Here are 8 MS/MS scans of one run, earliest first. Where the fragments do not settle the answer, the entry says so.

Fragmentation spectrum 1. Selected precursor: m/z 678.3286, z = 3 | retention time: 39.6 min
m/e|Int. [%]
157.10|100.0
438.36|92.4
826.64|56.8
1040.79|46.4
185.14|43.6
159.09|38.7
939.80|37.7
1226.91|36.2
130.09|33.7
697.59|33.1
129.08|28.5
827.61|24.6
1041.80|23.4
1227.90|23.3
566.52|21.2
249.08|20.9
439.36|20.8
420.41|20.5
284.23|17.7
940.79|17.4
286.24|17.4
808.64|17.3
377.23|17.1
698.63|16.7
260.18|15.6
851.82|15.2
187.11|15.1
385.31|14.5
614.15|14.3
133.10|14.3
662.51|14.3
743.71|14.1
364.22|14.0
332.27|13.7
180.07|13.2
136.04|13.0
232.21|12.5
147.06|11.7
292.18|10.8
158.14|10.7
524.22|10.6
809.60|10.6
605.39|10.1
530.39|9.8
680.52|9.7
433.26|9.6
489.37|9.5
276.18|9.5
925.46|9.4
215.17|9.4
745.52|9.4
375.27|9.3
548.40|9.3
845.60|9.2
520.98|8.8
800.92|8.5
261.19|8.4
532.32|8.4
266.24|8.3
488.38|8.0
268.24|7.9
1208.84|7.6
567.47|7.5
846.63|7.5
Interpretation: ALM[Oxidation]TN[Deamidated]C[Carbamidomethyl]VWTIEMKPGHK
Estimated confidence: strong, 95%
Ions assigned: a(2)+ = 157.10, y(4)+ = 438.36, y(7)+ = 826.64, y(9)+ = 1040.79, b(2)+ = 185.14, Imm-W = 159.09, y(8)+ = 939.80, y(10)+ = 1226.91, y(6)+ = 697.59, y(7)+ iso1 = 827.61, y(9)+ iso1 = 1041.80, y(10)+ iso1 = 1227.90, y(5)+ = 566.52, y(4)+ iso1 = 439.36, y(4)-H2O+ = 420.41, y(2)+ = 284.23, y(8)+ iso1 = 940.79, y(7)-H2O+ = 808.64, y(6)+ iso1 = 698.63, y(14)++ = 851.82, y(10)++ = 614.15, y(12)++ = 743.71, b(3)+ = 332.27, y(7)-H2O+ iso1 = 809.60, b(5)-H2O+ = 530.39, y(6)-NH3+ or a(6)+ = 680.52, b(4)+ = 433.26, b(5)+ = 548.40, y(9)++ = 520.98, b(8)-H2O++ = 488.38, y(10)-H2O+ = 1208.84, y(5)+ iso1 = 567.47

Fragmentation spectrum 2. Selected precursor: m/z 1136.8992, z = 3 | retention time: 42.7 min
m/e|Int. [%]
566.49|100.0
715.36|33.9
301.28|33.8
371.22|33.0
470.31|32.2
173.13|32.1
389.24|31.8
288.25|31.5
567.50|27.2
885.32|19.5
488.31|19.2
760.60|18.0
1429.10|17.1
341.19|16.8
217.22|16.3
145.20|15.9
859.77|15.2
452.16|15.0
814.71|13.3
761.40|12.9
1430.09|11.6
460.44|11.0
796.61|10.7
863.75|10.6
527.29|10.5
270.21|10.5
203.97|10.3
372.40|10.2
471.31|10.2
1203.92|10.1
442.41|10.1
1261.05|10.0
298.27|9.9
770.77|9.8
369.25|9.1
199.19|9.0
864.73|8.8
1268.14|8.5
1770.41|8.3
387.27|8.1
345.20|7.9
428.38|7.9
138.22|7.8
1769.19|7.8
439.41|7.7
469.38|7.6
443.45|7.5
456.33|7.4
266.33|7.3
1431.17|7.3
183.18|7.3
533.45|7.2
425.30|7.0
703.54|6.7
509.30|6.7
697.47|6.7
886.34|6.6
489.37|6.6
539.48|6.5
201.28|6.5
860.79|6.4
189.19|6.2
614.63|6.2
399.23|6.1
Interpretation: TADTVSGTVGTYRTLDPDQPASQ[Deamidated]SVVGHPPAPGK with an M+1 precursor
Estimated confidence: weak, 50%
Other possibilities: TADTVSGTVGTYRTLDPDQ[Deamidated]PASQSVVGHPPAPGK with an M+1 precursor (weak, 40%)
Ions assigned for the leading candidate: y(6)+ = 566.49, b(8)-H2O+ or y(15)++ = 715.36, y(3)+ = 301.28, b(4)-H2O+ = 371.22, b(5)-H2O+ = 470.31, b(2)+ = 173.13, b(4)+ = 389.24, b(3)+ = 288.25, y(6)+ iso1 = 567.50, y(18)++ = 885.32, b(5)+ = 488.31, y(8)+ = 760.60, a(2)+ = 145.20, a(5)+ = 460.44, b(3)-H2O+ = 270.21, b(5)-H2O+ iso1 = 471.31, y(5)+ = 469.38, y(7)+ = 703.54, b(5)+ iso1 = 489.37

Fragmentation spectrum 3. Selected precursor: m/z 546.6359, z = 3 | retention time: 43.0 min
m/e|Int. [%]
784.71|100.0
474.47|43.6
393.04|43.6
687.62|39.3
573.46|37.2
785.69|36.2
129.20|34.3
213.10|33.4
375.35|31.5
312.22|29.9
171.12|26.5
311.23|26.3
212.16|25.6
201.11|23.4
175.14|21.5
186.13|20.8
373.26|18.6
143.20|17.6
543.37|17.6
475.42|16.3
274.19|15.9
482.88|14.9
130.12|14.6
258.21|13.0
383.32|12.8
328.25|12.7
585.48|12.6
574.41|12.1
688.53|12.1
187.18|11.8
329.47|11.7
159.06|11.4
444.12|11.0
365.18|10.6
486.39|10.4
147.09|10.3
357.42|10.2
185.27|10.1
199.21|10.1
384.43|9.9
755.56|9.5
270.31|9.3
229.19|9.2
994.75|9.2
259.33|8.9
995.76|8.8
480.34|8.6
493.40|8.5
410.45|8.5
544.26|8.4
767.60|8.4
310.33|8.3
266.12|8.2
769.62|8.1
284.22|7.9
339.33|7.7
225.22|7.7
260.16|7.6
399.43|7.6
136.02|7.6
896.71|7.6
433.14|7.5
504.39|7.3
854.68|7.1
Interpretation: VAVSADPN[Deamidated]VPNVVVTR
Estimated confidence: weak, 55%
Other possibilities: VAVSADPNVPN[Deamidated]VVVTR (weak, 40%)
The fragments leave the site open.
Ions assigned for the leading candidate: y(7)+ = 784.71, y(4)+ = 474.47, y(7)++ = 393.04, y(6)+ = 687.62, y(5)+ = 573.46, y(7)+ iso1 = 785.69, y(3)+ = 375.35, b(2)+ = 171.12, y(1)+ = 175.14, a(2)+ = 143.20, b(6)+ = 543.37, y(4)+ iso1 = 475.42, y(2)-H2O+ = 258.21, y(5)+ iso1 = 574.41, y(6)+ iso1 = 688.53, b(4)+ or y(3)-H2O+ = 357.42, b(8)+ = 755.56, b(3)+ = 270.31, b(6)+ iso1 = 544.26, y(7)-NH3+ = 767.60, b(4)-H2O+ = 339.33, b(9)+ = 854.68

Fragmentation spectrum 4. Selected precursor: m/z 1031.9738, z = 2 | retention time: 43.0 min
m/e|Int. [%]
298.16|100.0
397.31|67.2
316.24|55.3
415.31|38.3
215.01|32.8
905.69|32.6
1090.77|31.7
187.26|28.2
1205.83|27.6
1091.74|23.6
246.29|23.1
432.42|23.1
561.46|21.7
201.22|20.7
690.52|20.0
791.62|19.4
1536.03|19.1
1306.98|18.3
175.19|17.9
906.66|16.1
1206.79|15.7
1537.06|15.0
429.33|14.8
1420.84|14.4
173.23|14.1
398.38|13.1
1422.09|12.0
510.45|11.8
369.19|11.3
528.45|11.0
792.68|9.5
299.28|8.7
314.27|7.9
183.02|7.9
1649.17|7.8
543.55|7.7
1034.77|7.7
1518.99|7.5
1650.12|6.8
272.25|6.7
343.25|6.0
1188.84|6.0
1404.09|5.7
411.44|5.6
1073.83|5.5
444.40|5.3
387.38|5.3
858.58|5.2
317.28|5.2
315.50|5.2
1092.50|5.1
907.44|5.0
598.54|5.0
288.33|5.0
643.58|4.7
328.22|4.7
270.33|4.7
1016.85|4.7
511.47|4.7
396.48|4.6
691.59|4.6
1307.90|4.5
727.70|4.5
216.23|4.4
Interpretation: DVTVLDNTN[Deamidated]GQNTEEWAR
Estimated confidence: weak, 60%
Other possibilities: DVTVLDNTNGQN[Deamidated]TEEWAR (very weak, 30%); DVTVLDNTNGQ[Deamidated]NTEEWAR (very weak, 5%)
The fragments leave the site open.
Ions assigned for the leading candidate: b(3)-H2O+ = 298.16, b(4)-H2O+ = 397.31, b(3)+ = 316.24, b(4)+ = 415.31, b(2)+ = 215.01, y(7)+ = 905.69, y(9)+ = 1090.77, a(2)+ = 187.26, y(10)+ = 1205.83, y(9)+ iso1 = 1091.74, y(2)+ = 246.29, y(3)+ = 432.42, y(4)+ = 561.46, y(5)+ = 690.52, y(6)+ = 791.62, y(13)+ = 1536.03, y(11)+ = 1306.98, y(1)+ = 175.19, y(7)+ iso1 = 906.66, y(10)+ iso1 = 1206.79, y(13)+ iso1 = 1537.06, y(12)+ = 1420.84, b(4)-H2O+ iso1 = 398.38, b(5)-H2O+ = 510.45, b(5)+ = 528.45, y(6)+ iso1 = 792.68, y(4)-H2O+ = 543.55, y(10)-NH3+ = 1188.84, y(9)-NH3+ = 1073.83, a(4)+ = 387.38, b(8)+ = 858.58, a(3)+ = 288.33, b(6)+ = 643.58, b(5)-H2O+ iso1 = 511.47, y(5)+ iso1 = 691.59, y(11)+ iso1 = 1307.90

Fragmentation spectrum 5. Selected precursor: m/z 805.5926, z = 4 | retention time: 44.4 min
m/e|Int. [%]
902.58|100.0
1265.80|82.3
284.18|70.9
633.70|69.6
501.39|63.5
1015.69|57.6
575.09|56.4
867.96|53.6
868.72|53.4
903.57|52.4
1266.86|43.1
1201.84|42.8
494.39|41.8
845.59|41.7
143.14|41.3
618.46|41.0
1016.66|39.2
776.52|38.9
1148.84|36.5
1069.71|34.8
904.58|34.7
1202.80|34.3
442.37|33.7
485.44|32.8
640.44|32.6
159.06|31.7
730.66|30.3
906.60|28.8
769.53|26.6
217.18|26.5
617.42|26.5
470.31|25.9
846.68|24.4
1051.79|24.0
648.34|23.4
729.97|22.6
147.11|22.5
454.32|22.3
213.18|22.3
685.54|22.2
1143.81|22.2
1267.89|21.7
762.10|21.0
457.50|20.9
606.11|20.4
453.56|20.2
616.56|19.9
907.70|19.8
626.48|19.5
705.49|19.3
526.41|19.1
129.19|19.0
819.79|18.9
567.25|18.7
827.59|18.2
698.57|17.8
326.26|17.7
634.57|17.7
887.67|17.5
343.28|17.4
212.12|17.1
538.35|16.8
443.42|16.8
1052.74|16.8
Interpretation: GFC[Carbamidomethyl]HDLN[Deamidated]GIQGGNNPDAWPVYHEGC[Carbamidomethyl]M[Oxidation]EK
Estimated confidence: strong, 90%
Ions assigned: b(8)+ = 902.58, y(10)+ = 1265.80, y(10)++ = 633.70, b(9)+ = 1015.69, y(14)++ = 867.96, b(8)+ iso1 = 903.57, y(10)+ iso1 = 1266.86, b(7)+ = 845.59, b(9)+ iso1 = 1016.66, b(21)-H2O++ = 1148.84, y(8)+ = 1069.71, y(5)+ = 640.44, b(6)+ = 730.66, y(7)+ = 906.60, y(6)+ = 769.53, b(5)+ = 617.42, b(7)+ iso1 = 846.68, b(10)+ = 1143.81, y(12)++ = 762.10, y(7)+ iso1 = 907.70, y(13)++ = 819.79, b(7)-H2O+ = 827.59

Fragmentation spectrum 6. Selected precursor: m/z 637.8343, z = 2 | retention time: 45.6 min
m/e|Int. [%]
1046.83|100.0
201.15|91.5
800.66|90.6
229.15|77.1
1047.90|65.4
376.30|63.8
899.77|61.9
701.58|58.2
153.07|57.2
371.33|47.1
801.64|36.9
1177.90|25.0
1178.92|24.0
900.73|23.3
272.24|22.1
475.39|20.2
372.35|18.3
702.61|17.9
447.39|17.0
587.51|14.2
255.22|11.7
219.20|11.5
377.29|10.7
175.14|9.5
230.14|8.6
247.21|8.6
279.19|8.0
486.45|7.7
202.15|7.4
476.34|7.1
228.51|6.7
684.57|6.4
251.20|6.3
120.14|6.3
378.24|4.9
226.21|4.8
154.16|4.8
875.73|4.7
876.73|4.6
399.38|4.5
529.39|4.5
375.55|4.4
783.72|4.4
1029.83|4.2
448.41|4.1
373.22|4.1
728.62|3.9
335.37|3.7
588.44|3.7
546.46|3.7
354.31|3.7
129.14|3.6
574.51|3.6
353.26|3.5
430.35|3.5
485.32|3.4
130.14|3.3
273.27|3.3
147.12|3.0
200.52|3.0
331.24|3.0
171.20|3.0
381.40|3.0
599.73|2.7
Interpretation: PMFVVNTN[Deamidated]VPR
Estimated confidence: very strong, 98%
Ions assigned: y(9)+ = 1046.83, a(2)+ = 201.15, y(7)+ = 800.66, b(2)+ = 229.15, y(9)+ iso1 = 1047.90, b(3)+ = 376.30, y(8)+ = 899.77, y(6)+ = 701.58, y(3)+ = 371.33, y(7)+ iso1 = 801.64, y(10)+ = 1177.90, y(8)+ iso1 = 900.73, y(2)+ = 272.24, b(4)+ = 475.39, y(6)+ iso1 = 702.61, a(4)+ = 447.39, y(5)+ = 587.51, y(2)-NH3+ = 255.22, b(3)+ iso1 = 377.29, y(1)+ = 175.14, y(4)+ = 486.45, b(4)+ iso1 = 476.34, y(6)-NH3+ = 684.57, Imm-F = 120.14, y(9)-NH3+ = 1029.83, y(5)+ iso1 = 588.44, a(5)+ = 546.46, y(3)-NH3+ = 354.31, b(5)+ = 574.51

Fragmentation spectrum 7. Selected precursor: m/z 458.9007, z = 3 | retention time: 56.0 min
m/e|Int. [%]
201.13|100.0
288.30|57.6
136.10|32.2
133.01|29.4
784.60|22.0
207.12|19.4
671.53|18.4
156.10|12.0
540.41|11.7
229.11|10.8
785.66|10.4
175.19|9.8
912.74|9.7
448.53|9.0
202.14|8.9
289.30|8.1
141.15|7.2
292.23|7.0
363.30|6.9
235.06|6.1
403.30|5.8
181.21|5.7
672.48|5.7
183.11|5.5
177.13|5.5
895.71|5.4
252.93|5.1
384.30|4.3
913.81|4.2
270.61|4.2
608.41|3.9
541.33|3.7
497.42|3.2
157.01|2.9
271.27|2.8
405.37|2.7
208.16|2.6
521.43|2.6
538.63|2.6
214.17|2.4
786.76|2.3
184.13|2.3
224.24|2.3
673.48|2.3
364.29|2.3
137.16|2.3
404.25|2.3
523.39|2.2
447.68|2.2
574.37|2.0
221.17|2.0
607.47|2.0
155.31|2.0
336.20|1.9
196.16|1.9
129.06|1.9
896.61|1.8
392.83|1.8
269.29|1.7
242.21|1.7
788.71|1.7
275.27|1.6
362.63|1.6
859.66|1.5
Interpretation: DIAYQLMHN[Deamidated]IR
Estimated confidence: very strong, 98%
Ions assigned: a(2)+ = 201.13, y(2)+ = 288.30, Imm-Y = 136.10, y(6)+ = 784.60, y(5)+ = 671.53, y(4)+ = 540.41, b(2)+ = 229.11, y(6)+ iso1 = 785.66, y(1)+ = 175.19, y(7)+ = 912.74, y(7)-NH3++ = 448.53, y(3)+ = 403.30, y(5)+ iso1 = 672.48, y(7)+ iso1 = 913.81, y(4)+ iso1 = 541.33, y(8)++ = 538.63, y(3)+ iso1 = 404.25, y(4)-NH3+ = 523.39

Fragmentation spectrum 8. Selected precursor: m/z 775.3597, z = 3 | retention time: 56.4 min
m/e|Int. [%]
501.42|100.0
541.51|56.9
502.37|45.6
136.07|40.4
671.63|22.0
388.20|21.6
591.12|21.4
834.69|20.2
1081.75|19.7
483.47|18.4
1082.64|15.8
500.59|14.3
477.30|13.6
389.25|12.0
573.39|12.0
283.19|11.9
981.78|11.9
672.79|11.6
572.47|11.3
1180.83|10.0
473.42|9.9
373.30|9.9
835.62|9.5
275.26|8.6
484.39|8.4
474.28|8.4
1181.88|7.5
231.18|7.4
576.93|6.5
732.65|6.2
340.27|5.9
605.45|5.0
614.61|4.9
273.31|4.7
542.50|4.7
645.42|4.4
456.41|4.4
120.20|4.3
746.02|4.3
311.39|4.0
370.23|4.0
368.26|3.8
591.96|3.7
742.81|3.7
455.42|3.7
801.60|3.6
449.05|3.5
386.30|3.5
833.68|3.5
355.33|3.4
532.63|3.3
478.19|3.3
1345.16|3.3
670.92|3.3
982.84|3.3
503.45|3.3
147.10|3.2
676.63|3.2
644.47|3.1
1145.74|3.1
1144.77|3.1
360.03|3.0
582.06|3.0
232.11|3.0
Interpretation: DSHHPASSFN[Deamidated]VYFYGIPQ[Deamidated]GAK
Estimated confidence: strong, 95%
Ions assigned: y(5)+ = 501.42, b(10)++ = 541.51, y(5)+ iso1 = 502.37, Imm-Y = 136.07, y(7)+ = 671.63, b(11)++ = 591.12, y(8)+ = 834.69, b(10)+ = 1081.75, y(5)-H2O+ = 483.47, b(10)+ iso1 = 1082.64, b(4)+ = 477.30, y(9)+ = 981.78, b(11)+ = 1180.83, y(8)+ iso1 = 835.62, y(3)+ = 275.26, b(11)+ iso1 = 1181.88, b(7)+ = 732.65, b(3)+ = 340.27, y(6)+ = 614.61, b(6)+ = 645.42, Imm-F = 120.20, b(13)++ = 746.02, b(8)-H2O+ = 801.60, b(10)-H2O++ = 532.63, b(4)+ iso1 = 478.19, y(9)+ iso1 = 982.84, y(10)+ = 1144.77, b(11)-H2O++ = 582.06

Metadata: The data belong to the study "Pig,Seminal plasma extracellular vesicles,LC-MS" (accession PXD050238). The sample derives from Sus scrofa domesticus. Proteomics of seminal plasma extracellular vesicles from boars with extremely high or low sperm motility, to find protein biomarkers related to sperm motility. Twelve boars were studied, six per motility group. Conditions of this sample: strain: Yorkshire; material: seminal plasma extracellular vesicles; extract: ultracentrifugation-isolated vesicles, urea lysis, FASP trypsin digest. The protease used was trypsin. Setup: Orbitrap Fusion, HCD. The fragment scans are low resolution (about ±0.5 m/z).